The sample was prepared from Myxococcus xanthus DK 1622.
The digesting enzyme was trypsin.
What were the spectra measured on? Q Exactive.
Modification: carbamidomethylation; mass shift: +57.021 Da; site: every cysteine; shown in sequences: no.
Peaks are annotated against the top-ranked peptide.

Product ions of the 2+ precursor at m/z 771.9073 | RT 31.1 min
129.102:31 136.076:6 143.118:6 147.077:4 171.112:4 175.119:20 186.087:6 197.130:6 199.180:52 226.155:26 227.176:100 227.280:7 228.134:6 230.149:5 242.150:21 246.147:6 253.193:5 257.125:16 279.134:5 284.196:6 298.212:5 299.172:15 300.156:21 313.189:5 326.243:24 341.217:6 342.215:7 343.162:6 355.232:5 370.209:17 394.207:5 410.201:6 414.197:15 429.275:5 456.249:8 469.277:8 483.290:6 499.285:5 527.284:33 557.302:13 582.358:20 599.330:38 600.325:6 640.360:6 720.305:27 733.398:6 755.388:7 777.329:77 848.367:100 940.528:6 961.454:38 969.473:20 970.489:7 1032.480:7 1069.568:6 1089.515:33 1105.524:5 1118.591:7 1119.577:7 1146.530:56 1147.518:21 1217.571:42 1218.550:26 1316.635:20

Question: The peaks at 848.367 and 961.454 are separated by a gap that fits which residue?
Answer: A difference of 113.087 is observed; it matches leucine or isoleucine (L/I), residue mass 113.084.

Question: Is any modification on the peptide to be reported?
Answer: Negative.

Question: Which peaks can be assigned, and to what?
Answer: 175.119 -> y1, 720.305 -> y7, 777.329 -> y8, 848.367 -> y9, 961.454 -> y10, 1032.480 -> y11, 1089.515 -> y12, 1146.530 -> y13, 1217.571 -> y14, 1316.635 -> y15, 227.176 -> b2, 326.243 -> b3, 582.358 -> b7, 199.180 -> a2, 143.118 -> internal VA-CO, 171.112 -> internal VA, 186.087 -> internal AGG, 228.134 -> internal VAG, 242.150 -> internal GAI, 257.125 -> internal AGGA, 284.196 -> internal LVA, 299.172 -> internal GGAI, 313.189 -> internal GAIA, 341.217 -> internal LVAG

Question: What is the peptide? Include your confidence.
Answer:
  ILVAGGAIAGPGSCSGR (0.99)

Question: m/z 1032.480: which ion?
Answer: Peak at m/z 1032.480, assigned y11: the last 11 residues (AIAGPGSCSGR), charge 1+.

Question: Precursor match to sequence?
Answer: theoretical_mz=771.9065; error=+1.1 ppm.

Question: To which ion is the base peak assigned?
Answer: The peak at m/z 848.367 is assigned to y9, which represents the last 9 residues (AGPGSCSGR), charge 1+.

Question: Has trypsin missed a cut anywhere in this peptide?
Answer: Missed cleavages: none.